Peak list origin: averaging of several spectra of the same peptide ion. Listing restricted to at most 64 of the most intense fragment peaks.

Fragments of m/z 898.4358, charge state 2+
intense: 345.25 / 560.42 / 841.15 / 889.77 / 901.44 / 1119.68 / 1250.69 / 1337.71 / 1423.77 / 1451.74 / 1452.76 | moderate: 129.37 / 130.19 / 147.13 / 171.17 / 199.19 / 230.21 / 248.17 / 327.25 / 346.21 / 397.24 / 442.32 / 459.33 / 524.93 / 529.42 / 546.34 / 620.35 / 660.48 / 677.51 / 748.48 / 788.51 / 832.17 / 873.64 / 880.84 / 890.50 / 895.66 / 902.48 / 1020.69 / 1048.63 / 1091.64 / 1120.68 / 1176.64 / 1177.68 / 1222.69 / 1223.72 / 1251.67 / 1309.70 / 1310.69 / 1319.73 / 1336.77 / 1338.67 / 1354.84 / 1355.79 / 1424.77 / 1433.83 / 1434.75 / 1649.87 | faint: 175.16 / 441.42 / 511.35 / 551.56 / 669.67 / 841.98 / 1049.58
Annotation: 147.13 y1, 175.16 a2, 230.21 y2-18, 248.17 y2, 327.25 y3-18, 345.25 y3, 441.42 y4-18, 442.32 y4-17, 459.33 y4, 524.93 b10^2+, 529.42 y5-17, 546.34 y5, 560.42 b11^2+, 620.35 b6, 677.51 y6, 748.48 y7, 788.51 b8, 832.17 y16-18^2+, 841.15 y16^2+, 873.64 a9, 889.77 precursor-18^2+, 895.66 y8, 901.44 b9, 902.48 b9 isotope, 1020.69 a10, 1048.63 b10, 1049.58 b10 isotope, 1091.64 a11, 1119.68 b11, 1120.68 b11 isotope, 1176.64 y11, 1177.68 y11 isotope, 1222.69 a12, 1250.69 b12, 1251.67 b12 isotope, 1309.70 a13, 1319.73 b13-18, 1337.71 b13, 1338.67 b13 isotope, 1423.77 a14, 1433.83 b14-18, 1434.75 b14-17, 1451.74 b14, 1452.76 b14 isotope, 1649.87 b16
Peptide: DSSSSRPAIFAMSNPTK - 99%
Mods: none | Monoisotopic mass: 1794.8570 Da | Backbone bonds with an ion: 11 of 16 | Residues the ladder does not order: S2-R6, P7-A8

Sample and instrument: Derived from Zea mays. These are HCD spectra. Fragment masses are of low resolution, good to about 0.5 m/z.